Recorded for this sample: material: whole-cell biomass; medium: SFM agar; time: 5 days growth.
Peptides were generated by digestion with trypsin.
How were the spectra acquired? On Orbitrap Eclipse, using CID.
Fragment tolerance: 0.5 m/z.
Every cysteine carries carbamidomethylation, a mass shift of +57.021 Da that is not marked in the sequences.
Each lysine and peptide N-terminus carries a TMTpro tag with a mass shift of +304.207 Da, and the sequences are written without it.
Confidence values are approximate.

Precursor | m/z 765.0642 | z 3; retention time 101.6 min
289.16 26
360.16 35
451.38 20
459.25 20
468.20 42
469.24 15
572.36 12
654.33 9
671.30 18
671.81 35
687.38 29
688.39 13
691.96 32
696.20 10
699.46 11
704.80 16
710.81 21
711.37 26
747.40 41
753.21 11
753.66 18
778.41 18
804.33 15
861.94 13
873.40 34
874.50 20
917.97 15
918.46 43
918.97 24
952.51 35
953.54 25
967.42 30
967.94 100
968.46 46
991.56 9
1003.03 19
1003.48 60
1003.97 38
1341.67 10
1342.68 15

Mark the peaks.
  289.16 y(3)
  360.16 y(4)
  459.25 y(5)
  468.20 b(1)
  469.24 b(1) 13C
  572.36 y(6)
  654.33 b(10)(2+)
  671.81 y(12)(2+)
  687.38 y(7)
  688.39 y(7) 13C
  710.81 b(11)(2+)
  778.41 b(5)
  804.33 b(12)(2+)
  873.40 y(8)
  874.50 y(8) 13C
  918.46 b(14)(2+)
  952.51 b(7)
  953.54 b(7) 13C
  967.94 b(15)(2+)
  1003.48 b(16)(2+)
  1341.67 y(12)

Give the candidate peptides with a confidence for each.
{"YPGGVSSPEELWDLVAGGR": "almost certain"}

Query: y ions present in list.
y3, y4, y5, y6, y7, y8 and y12.

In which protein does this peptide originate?
Malonyl CoA-acyl carrier protein transacylase (KY5_7338, A0A291QLG2), residues 45 to 63.

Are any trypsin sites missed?
None were missed.